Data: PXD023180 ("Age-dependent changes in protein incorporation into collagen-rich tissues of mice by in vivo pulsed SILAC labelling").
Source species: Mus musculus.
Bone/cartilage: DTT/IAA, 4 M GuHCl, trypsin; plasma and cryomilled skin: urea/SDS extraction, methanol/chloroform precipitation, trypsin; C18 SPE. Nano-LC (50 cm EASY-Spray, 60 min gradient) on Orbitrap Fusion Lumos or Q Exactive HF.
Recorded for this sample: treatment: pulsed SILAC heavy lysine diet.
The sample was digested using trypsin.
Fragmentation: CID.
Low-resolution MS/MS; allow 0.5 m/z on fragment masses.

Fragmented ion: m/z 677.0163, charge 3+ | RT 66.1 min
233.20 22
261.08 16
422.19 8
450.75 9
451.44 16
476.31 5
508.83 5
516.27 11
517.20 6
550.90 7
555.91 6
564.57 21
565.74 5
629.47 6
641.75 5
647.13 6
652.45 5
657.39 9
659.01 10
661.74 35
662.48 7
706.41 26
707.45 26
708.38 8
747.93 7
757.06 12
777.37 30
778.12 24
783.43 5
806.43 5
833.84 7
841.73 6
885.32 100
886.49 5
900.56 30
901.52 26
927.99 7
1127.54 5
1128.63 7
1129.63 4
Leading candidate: FLSQPFQVAEVFTGHMGK(+6.02) (uncertain)
Observed mass: 2028.027 Da
Ions assigned:
233.20 22 a2
261.08 16 b2
422.19 8 unknown
450.75 9 unknown
451.44 16 unknown
476.31 5 b4
508.83 5 unknown
516.27 11 unknown
517.20 6 unknown
550.90 7 unknown
555.91 6 unknown
564.57 21 unknown
565.74 5 unknown
629.47 6 unknown
641.75 5 unknown
647.13 6 unknown
652.45 5 unknown
657.39 9 unknown
659.01 10 unknown
661.74 35 unknown
662.48 7 unknown
706.41 26 unknown
707.45 26 unknown
708.38 8 unknown
747.93 7 b13++
757.06 12 unknown
777.37 30 y14++
778.12 24 unknown
783.43 5 y7
806.43 5 unknown
833.84 7 unknown
841.73 6 y15++
885.32 100 y16++
886.49 5 unknown
900.56 30 unknown
901.52 26 unknown
927.99 7 unknown
1127.54 5 unknown
1128.63 7 unknown
1129.63 4 unknown